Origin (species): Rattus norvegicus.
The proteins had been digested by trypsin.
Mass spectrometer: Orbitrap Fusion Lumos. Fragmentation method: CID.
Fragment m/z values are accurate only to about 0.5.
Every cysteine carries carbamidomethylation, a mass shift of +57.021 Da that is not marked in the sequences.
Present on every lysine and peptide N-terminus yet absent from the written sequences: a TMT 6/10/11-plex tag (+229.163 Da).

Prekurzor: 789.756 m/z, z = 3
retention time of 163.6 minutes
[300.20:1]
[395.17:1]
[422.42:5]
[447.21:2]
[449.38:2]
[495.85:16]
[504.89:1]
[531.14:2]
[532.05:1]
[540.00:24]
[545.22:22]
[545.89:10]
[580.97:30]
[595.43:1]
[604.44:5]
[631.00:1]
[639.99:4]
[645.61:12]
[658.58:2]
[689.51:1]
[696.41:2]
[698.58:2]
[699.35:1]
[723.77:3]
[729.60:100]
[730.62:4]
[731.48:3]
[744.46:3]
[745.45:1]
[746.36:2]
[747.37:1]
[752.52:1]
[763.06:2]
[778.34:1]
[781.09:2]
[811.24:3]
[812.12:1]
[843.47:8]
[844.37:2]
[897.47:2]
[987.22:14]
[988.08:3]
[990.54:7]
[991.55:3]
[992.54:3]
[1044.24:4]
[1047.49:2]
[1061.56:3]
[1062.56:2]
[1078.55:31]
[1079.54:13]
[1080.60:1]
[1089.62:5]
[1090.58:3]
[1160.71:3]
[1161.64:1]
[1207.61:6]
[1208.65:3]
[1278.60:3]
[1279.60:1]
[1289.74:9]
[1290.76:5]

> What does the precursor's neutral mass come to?
Mass (neutral) 2366.246 Da, computed as (m/z − 1.00728) × 3.

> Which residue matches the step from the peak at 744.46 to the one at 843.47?
Delta = 99.01; match: valine (V) (residue mass 99.07).

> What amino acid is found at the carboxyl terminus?
Y (tyrosine).

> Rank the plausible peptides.
  TGQEVVFVAEPDNKNVY (prob. 0.99)

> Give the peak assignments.
1078.55 y7 | 580.97 b9(2+) | 540.00 y7(2+) | 545.22 b8(2+) | 495.85 b7(2+) | 987.22 b14(2+) | 1079.54 y7 13C | 645.61 b10(2+) | 1289.74 b10 | 843.47 b6 | 1207.61 y8 | 1290.76 b10 13C | 1089.62 b8 | 604.44 y8(2+) | 639.99 y9(2+) | 1044.24 b15(2+) | 1278.60 y9 | 1160.71 b9 | 744.46 b5 | 1208.65 y8 13C | 1090.58 b8 13C | 1061.56 y7-17 | 844.37 b6 13C | 763.06 y11(2+) | 1062.56 y7-17 13C | 1161.64 b9 13C | 745.45 b5 13C | 1279.60 y9 13C

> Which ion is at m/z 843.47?
The peak at m/z 843.47 is the ion b6, which here means the first 6 residues (TGQEVV), charge 1+.

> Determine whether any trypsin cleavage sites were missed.
1 skipped, after K14.

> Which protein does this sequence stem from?
Dolichyl-diphosphooligosaccharide--protein glycosyltransferase subunit 2 (Rpn2, P25235), residues 443 to 459.